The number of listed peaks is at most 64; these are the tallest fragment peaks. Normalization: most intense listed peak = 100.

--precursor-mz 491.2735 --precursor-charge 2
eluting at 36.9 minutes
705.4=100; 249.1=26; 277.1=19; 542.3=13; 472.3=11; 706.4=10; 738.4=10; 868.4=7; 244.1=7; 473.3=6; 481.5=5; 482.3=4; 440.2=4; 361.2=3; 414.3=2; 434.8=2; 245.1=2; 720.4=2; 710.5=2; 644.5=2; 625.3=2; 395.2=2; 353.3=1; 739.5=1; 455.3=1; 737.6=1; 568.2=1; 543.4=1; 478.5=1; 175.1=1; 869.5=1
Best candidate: IYYGAGIPK
ID confidence: confident, 99%
Molecular formula: C48H72N10O12 | Monoisotopic mass: 980.5331 Da | Mass error: -0.7 ppm | Explained intensity: 81% | Bond coverage: 6 of 8 | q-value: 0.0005 | Precursor neutral mass: 980.532 Da
What each peak is: 244.1 [y2] | 414.3 [y4] | 542.3 [y6] | 705.4 [y7] | 868.4 [y8] | 277.1 [b2] | 440.2 [b3] | 568.2 [b5] | 625.3 [b6] | 738.4 [b7] | 249.1 [a2] | 543.4 [y6 13C] | 706.4 [y7 13C] | 739.5 [b7 13C] | 869.5 [y8 13C]

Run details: The proteins underwent trypsin digestion. Mass spectrometer LTQ Orbitrap Velos, fragmentation CID. Fragments were measured at unit resolution, so match them within 0.5 m/z.